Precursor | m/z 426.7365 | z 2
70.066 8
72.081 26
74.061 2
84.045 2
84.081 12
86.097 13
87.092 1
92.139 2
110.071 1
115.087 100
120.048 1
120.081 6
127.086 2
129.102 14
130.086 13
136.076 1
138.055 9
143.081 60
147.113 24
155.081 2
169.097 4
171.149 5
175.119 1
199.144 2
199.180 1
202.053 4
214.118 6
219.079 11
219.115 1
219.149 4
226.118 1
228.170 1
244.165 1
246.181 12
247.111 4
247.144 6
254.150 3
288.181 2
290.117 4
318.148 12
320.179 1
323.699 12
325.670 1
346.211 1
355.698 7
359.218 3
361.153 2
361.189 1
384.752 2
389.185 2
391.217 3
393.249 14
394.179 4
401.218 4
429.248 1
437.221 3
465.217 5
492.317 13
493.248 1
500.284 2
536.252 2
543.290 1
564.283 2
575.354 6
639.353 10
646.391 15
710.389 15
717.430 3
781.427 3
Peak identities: 147.113 (y1) | 246.181 (y2) | 393.249 (y3) | 492.317 (y4) | 639.353 (y5) | 320.179 (y5++) | 710.389 (y6) | 355.698 (y6++) | 781.427 (y7) | 391.217 (y7++) | 143.081 (b2) | 214.118 (b3) | 361.153 (b4) | 129.102 (y1-H2O) | 130.086 (y1-NH3) | 228.170 (y2-H2O) | 575.354 (y5-CH4SO) | 288.181 (y5-CH4SO++) | 646.391 (y6-CH4SO) | 323.699 (y6-CH4SO++) | 717.430 (y7-CH4SO) | 359.218 (y7-CH4SO++) | 543.290 (b6-CH4SO) | 115.087 (a2) | 219.079 (int. AM(ox)) | 219.115 (int. M(ox)V-CO) | 219.149 (int. VF-CO) | 247.111 (int. M(ox)V) | 247.144 (int. VF) | 290.117 (int. AAM(ox)) | 318.148 (int. AM(ox)V) | 346.211 (int. VFV) | 389.185 (int. AAM(ox)V) | 394.179 (int. M(ox)VF) | 465.217 (int. AM(ox)VF) | 493.248 (int. M(ox)VFV) | 72.081 (imm V) | 84.081 (imm K-NH3) | 120.081 (imm F)
Best hit: AAAM(ox)VFVK
Reliability: 99%
Modifications: oxidation on M4 | Precursor mass error: +1.1 ppm | Share of listed intensity explained: 84% | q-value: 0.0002 | Organism: Roseburia intestinalis | Measured neutral mass: 851.458 Da

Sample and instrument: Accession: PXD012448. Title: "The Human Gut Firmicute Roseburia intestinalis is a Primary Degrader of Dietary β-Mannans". Material from Roseburia intestinalis L1-82 was analysed. Sample details: strain: L1-82; genome: PRJNA30005; medium: YCFA with 0.5% acetylated galactoglucomannan; time: mid-exponential phase. Proteolysis: trypsin. Measured on Q Exactive (HCD).